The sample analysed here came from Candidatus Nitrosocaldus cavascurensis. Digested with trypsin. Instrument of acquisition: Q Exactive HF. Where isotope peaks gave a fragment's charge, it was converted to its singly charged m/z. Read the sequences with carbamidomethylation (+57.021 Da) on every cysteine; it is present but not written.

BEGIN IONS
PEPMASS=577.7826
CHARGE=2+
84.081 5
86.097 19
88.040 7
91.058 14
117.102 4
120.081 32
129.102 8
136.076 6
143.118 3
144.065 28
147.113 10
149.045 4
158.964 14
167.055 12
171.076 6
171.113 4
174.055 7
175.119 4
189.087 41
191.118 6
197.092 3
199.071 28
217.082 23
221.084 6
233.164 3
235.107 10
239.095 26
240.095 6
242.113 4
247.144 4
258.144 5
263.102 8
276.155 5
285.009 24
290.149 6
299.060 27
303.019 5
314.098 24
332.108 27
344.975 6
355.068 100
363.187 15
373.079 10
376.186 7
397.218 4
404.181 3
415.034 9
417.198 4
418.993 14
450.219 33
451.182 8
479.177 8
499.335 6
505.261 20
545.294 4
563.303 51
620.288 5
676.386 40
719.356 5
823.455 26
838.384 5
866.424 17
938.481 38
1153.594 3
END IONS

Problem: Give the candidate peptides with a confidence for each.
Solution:
1. DTDFILSSEK [0.99]

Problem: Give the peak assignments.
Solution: y1 at 147.113, y2 at 276.155, y3 at 363.187, y4 at 450.219, y5 at 563.303, y6 at 676.386, y7 at 823.455, y8 at 938.481, b2 at 217.082, b3 at 332.108, b4 at 479.177, y1-H2O at 129.102, y2-H2O at 258.144, y5-H2O at 545.294, b2-H2O at 199.071, b3-H2O at 314.098, a1 at 88.040, a2 at 189.087, a4 at 451.182, int DF-CO at 235.107, int DF at 263.102, int DFI at 376.186, int LSSE at 417.198, immonium K-NH3 at 84.081, immonium L/I at 86.097, immonium F at 120.081

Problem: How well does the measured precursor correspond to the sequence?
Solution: From the calculated m/z, 577.7824, an error of +0.3 ppm follows.

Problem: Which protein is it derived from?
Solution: Putative CorA-like transport protein (NCAV_1238, A0A2K5ARZ6), residues 242 to 251.

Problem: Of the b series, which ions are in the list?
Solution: b2, b3 and b4.